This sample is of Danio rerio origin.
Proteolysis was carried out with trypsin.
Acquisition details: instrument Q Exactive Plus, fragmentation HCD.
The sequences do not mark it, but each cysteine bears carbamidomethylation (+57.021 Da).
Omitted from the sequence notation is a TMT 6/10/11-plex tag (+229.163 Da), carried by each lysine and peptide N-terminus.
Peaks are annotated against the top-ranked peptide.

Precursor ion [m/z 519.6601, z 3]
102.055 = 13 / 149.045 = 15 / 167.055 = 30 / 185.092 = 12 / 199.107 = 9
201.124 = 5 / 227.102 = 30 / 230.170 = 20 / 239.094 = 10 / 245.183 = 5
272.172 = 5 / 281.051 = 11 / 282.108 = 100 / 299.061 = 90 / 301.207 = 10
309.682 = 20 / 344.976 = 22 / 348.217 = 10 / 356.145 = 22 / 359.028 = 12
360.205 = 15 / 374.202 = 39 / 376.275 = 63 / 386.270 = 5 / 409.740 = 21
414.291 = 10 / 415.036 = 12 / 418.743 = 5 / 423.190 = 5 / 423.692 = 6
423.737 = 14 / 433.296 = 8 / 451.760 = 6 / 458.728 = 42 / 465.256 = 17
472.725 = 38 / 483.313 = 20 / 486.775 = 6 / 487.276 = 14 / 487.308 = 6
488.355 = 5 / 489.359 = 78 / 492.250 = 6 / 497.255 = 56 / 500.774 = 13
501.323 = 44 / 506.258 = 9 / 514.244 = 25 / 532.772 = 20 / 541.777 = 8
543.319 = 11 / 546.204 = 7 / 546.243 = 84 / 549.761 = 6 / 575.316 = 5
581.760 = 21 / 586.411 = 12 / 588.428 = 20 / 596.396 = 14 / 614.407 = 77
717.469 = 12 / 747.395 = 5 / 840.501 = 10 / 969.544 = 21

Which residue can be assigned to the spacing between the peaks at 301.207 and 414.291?
Here the gap is 113.084, a match for leucine or isoleucine (L/I) with its residue mass of 113.084.

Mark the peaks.
mz,ion
102.055,imm(E)
230.170,intact tag
245.183,y(2)(2+)
301.207,b(1)
356.145,internal PEE
376.275,y(1)
414.291,b(2)
483.313,b(3)-H2O
489.359,y(2)
501.323,b(3)
586.411,a(4)
588.428,y(3)
596.396,b(4)-H2O
614.407,b(4)
717.469,y(4)
840.501,b(6)
969.544,b(7)

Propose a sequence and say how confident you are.
AISLPEEVIK - near certain